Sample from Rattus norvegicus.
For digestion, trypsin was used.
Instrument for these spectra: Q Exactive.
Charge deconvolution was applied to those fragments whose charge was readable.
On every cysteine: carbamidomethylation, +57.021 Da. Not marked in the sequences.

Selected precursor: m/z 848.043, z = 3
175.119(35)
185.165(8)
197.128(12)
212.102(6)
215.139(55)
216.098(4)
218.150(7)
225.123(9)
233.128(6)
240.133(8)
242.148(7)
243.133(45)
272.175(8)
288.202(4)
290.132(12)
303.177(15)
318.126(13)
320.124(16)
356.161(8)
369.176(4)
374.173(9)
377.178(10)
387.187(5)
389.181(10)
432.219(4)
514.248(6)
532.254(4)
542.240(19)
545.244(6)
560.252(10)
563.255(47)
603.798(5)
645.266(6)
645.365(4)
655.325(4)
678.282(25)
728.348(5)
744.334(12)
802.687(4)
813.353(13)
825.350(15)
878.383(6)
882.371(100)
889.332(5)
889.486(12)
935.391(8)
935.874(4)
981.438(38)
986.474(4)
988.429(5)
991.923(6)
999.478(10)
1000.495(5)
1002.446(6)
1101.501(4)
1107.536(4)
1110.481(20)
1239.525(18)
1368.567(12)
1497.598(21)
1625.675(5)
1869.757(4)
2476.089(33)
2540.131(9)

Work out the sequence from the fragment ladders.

The neutral mass calculated from the precursor m/z 848.043 and charge 3+ is 2541.107 Da.

With water plus a proton (19.018) as the starting point, the y ladder from the C-terminus reads:
y1 175.119: +156.101 = R
y3 377.178: +202.059 = tentatively A + M, or D + S, order unknown
y4 563.255: +186.077 = W
y5 678.282: +115.027 = D
y6 825.350: +147.068 = F
y7 882.371: +57.021 = G
y8 981.438: +99.067 = V
y9 1110.481: +129.043 = E
y10 1239.525: +129.044 = E
y11 1368.567: +129.042 = E
y12 1497.598: +129.031 = E
y ion 1869.757: +372.159 = perhaps W + W
Whole peptide (MH+) minus the last y ion: 672.36 = unidentified residues

Starting from a proton (1.007), the b series reads from the N-terminus:
b2 243.133: +242.126 = tentatively E + L/I, or K + N, order unknown
b3 374.173: +131.040 = M
b4 560.252: +186.079 = W

Between the cleavages of b 560.252 and y 1869.757, by the precursor mass: 113.11 = L/I

These steps get as far as (242.126 Da)MWL(372.159 Da)EEEEVGFDW(202.059 Da)R, leaving the gaps open. I and L are not distinguished.

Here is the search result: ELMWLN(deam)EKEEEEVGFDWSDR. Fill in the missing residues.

242.126 Da is EL, whose residues add up to 242.127.
372.159 Da is N(deam)EK, whose residues add up to 372.164.
202.059 Da is SD, whose residues add up to 202.059.
Total: 2541.101 Da calculated, 2541.107 Da from the precursor.

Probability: 95%
Annotation:
* 882.371 = y(7)
* 215.139 = a(2)
* 563.255 = y(4)
* 243.133 = b(2)
* 981.438 = y(8)
* 175.119 = y(1)
* 678.282 = y(5)
* 1497.598 = y(12)
* 1110.481 = y(9)
* 542.240 = b(4)-H2O
* 1239.525 = y(10)
* 320.124 = internal GFD
* 825.350 = y(6)
* 813.353 = y(13)^2
* 318.126 = internal MW
* 1368.567 = y(11)
* 290.132 = internal MW-CO
* 377.178 = y(3)
* 560.252 = b(4)
* 225.123 = b(2)-H2O
* 374.173 = b(3)
* 356.161 = b(3)-H2O
* 935.391 = y(15)^2
* 545.244 = y(4)-H2O
* 991.923 = y(16)^2
* 514.248 = b(8)-H2O^2
* 387.187 = internal EKE
* 655.325 = b(5)-H2O
* 1869.757 = y(15)
* 369.176 = internal EKE-H2O
* 532.254 = a(4)